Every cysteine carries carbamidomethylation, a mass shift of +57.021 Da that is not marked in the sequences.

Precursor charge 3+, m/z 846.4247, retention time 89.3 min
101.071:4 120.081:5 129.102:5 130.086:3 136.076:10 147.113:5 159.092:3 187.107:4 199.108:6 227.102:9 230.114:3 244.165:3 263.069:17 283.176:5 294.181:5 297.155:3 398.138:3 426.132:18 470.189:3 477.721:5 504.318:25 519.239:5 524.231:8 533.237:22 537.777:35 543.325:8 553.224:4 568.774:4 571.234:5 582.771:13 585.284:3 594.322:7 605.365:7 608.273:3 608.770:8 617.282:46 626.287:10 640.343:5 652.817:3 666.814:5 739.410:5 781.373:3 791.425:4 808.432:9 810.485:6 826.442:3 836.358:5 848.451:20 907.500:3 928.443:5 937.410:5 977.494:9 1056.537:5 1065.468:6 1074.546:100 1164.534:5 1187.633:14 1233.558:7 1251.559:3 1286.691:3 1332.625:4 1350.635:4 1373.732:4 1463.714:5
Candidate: [+43.0058]-MNYSKNTQIQVLPEGGETPIFK - 0.90
Molecular formula: C112H177N29O36S
Calculated monoisotopic mass: 2536.2632 Da
Backbone bonds with an ion: 10 of 21
From protein: Scinderin (SCIN, Q9Y6U3)
Residues: 320-341
Taxon: Homo sapiens
Observed mass: 2536.252 Da
Order taken from the database: M1-Q10, G16-E17, P19-I20
Peak labels: Imm-Q (101.07); Imm-F (120.08); y1-18 (129.10); y1-17 (130.09); Imm-Y (136.08); y1 (147.11); int TP (199.11); int PE (227.10); int TQ (230.11); y2 (294.18); int PEGGE (470.19); y4 (504.32); y10^2 (537.78); int PEGGET (571.23); y11^2 (594.32); y5 (605.37); b10-18^2 (617.28); b10^2 (626.29); b11-18^2 (666.81); y7 (791.43); y8 (848.45); y9 (977.49); y10-18 (1056.54); y10 (1074.55); y11 (1187.63); b10-18 (1233.56); y12 (1286.69); b11-18 (1332.63); b11 (1350.64); b12 (1463.71)

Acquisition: The sample was obtained from Homo sapiens. Experimental condition: extract: depleted plasma, basic reversed-phase peptide fraction; fraction: 8. The data were collected using HCD fragmentation.